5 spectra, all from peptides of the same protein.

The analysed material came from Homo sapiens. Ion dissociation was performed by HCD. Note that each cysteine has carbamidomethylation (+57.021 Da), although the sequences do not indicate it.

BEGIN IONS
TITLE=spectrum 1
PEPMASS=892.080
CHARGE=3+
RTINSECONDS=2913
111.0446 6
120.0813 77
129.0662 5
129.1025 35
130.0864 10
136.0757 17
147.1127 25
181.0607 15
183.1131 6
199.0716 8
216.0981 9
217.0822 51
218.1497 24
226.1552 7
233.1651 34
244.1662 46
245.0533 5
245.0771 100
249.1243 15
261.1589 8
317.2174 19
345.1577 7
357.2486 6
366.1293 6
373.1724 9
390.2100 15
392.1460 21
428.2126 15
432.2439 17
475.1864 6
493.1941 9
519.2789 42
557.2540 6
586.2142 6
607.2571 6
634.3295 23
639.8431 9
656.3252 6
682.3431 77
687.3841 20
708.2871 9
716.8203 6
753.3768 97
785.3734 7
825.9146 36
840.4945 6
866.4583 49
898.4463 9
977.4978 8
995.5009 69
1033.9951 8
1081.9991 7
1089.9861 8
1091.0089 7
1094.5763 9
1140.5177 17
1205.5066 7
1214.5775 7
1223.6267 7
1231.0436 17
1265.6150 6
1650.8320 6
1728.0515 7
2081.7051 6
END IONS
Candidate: RDEFTNTCPSDKEVEIAYSDVAK
Conf.: confident
Also possible: none close
Explained peaks: internal-DE = 245.0771, y7 = 753.3768, y6 = 682.3431, imm F = 120.0813, y9 = 995.5009, internal-DE-CO = 217.0822, y8 = 866.4583, y5 = 519.2789, y15²⁺ = 825.9146, y1-H2O = 129.1025, y1 = 147.1127, y2 = 218.1497, internal-DEF = 392.1460, y3 = 317.2174, imm Y = 136.0757, y4 = 432.2439, internal-PSDK = 428.2126, internal-FT = 249.1243, y1-NH3 = 130.0864, internal-TN = 216.0981, internal-DEFT = 493.1941, b6-H2O²⁺ = 373.1724, y10 = 1094.5763, y9-H2O = 977.4978, y11 = 1223.6267, internal-PSDKEV = 656.3252, y15 = 1650.8320, internal-PSDKE = 557.2540, internal-YSD = 366.1293

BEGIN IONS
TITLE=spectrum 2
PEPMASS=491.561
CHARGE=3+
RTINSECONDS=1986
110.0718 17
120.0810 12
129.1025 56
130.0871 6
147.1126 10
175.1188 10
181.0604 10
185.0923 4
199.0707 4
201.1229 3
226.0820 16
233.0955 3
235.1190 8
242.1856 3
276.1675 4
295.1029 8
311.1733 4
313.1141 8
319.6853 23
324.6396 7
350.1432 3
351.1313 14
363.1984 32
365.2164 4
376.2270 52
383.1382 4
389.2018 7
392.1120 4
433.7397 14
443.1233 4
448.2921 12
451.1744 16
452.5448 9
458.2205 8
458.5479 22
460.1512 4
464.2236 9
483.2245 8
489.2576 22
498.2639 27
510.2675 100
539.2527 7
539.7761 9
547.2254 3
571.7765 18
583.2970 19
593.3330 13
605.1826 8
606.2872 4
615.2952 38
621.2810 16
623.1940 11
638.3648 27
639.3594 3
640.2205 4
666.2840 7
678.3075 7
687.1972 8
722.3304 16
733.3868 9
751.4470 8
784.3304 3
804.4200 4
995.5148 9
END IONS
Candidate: ENSM(+15.99)EDIKFSTR
Conf.: confident
Also possible: none close
Explained peaks: y4 = 510.2675, y6²⁺ = 376.2270, y10²⁺ = 615.2952, y3 = 363.1984, y8²⁺ = 498.2639, y5 = 638.3648, y5²⁺ = 319.6853, y8-H2O²⁺ = 489.2576, y10-CH4SO²⁺ = 583.2970, y9²⁺ = 571.7765, b2-H2O = 226.0820, y7²⁺ = 433.7397, imm F = 120.0810, y1 = 175.1188, y8 = 995.5148, y6 = 751.4470, b3-H2O = 313.1141, y2 = 276.1675, y10-H2O²⁺ = 606.2872, b4-H2O = 460.1512, y5-NH3²⁺ = 311.1733, internal-M(+15.99)ED = 392.1120, b9-NH3²⁺ = 547.2254, internal-IK = 242.1856

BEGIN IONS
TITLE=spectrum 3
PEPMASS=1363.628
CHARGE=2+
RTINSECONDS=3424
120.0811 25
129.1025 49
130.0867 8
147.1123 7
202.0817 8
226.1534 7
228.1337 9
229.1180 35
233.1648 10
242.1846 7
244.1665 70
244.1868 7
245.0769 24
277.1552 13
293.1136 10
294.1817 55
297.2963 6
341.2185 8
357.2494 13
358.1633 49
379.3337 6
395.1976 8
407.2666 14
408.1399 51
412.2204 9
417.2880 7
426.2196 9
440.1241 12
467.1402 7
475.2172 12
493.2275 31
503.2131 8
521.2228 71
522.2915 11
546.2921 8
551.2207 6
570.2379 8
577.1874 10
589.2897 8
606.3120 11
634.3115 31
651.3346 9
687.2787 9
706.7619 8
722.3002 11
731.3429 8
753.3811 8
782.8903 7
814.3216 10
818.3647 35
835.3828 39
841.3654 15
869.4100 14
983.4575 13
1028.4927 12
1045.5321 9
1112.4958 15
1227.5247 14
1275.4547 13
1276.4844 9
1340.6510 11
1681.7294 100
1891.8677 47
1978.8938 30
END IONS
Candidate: LDEYLNSPLPDEIDENSMEDIKF
Conf.: confident
Also possible: none close
Explained peaks: y14 = 1681.7294, b4 = 521.2228, y2 = 294.1817, internal-DEY = 408.1399, b3 = 358.1633, y16 = 1891.8677, b7 = 835.3828, b2 = 229.1180, b7-NH3 = 818.3647, b5 = 634.3115, a4 = 493.2275, y17 = 1978.8938, imm F = 120.0811, internal-DE = 245.0769, y9 = 1112.4958, y14²⁺ = 841.3654, y7 = 869.4100, y3 = 407.2666, y10 = 1227.5247, y8 = 983.4575, y2-NH3 = 277.1552, b9-NH3 = 1028.4927, y4 = 522.2915, a5 = 606.3120, internal-EY = 293.1136, b9 = 1045.5321, internal-LN = 228.1337, y5 = 651.3346, internal-LNSP = 412.2204, internal-NS = 202.0817, internal-PDEID = 570.2379, b4-H2O = 503.2131, internal-IK = 242.1846

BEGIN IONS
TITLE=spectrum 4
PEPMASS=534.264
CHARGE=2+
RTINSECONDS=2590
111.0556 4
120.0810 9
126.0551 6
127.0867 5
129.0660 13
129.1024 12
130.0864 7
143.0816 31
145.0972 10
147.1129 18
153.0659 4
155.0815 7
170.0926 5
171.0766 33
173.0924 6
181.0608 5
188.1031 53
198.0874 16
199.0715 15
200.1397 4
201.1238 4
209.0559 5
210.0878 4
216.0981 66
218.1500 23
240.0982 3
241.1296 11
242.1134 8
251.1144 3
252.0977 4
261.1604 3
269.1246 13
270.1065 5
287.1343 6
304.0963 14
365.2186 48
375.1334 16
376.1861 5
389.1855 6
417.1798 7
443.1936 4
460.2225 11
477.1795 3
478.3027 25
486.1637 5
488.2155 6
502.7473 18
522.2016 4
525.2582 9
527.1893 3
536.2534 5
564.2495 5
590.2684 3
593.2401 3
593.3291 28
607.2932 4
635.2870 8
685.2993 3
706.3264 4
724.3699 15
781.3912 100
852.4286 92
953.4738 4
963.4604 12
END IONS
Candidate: NTAGMDIFAK
Conf.: confident
Also possible: none close
Explained peaks: y7 = 781.3912, y8 = 852.4286, b2 = 216.0981, a2 = 188.1031, y3 = 365.2186, y5 = 593.3291, y4 = 478.3027, y2 = 218.1500, y1 = 147.1129, internal-AGMD = 375.1334, b2-H2O = 198.0874, y6 = 724.3699, b2-NH3 = 199.0715, internal-GMD = 304.0963, b3-H2O = 269.1246, internal-AG = 129.0660, y1-H2O = 129.1024, internal-TA-CO = 145.0972, precursor-H2O²⁺ = 525.2582, imm F = 120.0810, y1-NH3 = 130.0864, internal-GMDI = 417.1798, internal-TA-H2O = 155.0815, internal-TA = 173.0924, b3 = 287.1343, b3-NH3 = 270.1065, internal-DIF = 376.1861, y2-NH3 = 201.1238, y2-H2O = 200.1397, y9 = 953.4738, b7-H2O = 685.2993, internal-IF = 261.1604

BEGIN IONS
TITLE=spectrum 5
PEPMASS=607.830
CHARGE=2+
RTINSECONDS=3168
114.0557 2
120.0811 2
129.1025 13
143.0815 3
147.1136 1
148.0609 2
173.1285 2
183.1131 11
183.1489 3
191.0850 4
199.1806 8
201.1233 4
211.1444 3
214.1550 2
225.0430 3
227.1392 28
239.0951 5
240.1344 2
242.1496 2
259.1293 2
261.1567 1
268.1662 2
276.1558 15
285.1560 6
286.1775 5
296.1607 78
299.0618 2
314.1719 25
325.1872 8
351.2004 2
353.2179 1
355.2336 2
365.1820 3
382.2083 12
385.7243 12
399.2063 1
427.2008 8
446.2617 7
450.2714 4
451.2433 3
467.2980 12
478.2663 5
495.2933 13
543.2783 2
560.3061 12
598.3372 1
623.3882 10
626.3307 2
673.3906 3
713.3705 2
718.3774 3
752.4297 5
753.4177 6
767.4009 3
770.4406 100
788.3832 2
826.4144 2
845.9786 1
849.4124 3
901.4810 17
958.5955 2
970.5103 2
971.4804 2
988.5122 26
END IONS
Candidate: (+42.01)-ALSMPLNGLKE
Conf.: fairly confident
Also possible: none close
Explained peaks: y7 = 770.4406, b3-H2O = 296.1607, b2 = 227.1392, y9 = 988.5122, b3 = 314.1719, y8 = 901.4810, y2 = 276.1558, internal-PLNGL = 495.2933, y7²⁺ = 385.7243, y5 = 560.3061, internal-PLNG = 382.2083, internal-LS-H2O = 183.1131, internal-PLNGLK = 623.3882, b4-H2O = 427.2008, internal-PLN = 325.1872, y4 = 446.2617, internal-LNG = 285.1560, y7-NH3 = 753.4177, y7-H2O = 752.4297, a3 = 286.1775, internal-LS = 201.1233, y6 = 673.3906, y8²⁺ = 451.2433, internal-PL-CO = 183.1489, internal-PL = 211.1444, y9-NH3 = 971.4804, internal-LS-CO = 173.1285, b1 = 114.0557, y1 = 148.0609, y5-NH3 = 543.2783, b8 = 826.4144, y2-NH3 = 259.1293, y9-H2O = 970.5103

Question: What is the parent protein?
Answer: Chloride intracellular channel protein 4 (CLIC4, Q9Y696).

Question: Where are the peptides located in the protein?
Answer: ALSMPLNGLKE (2-12), NTAGMDIFAK (115-124), LDEYLNSPLPDEIDENSMEDIKF (151-173), ENSMEDIKFSTR (165-176), RDEFTNTCPSDKEVEIAYSDVAK (227-249).

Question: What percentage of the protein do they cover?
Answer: That is 70 of 253 residues, so 28%.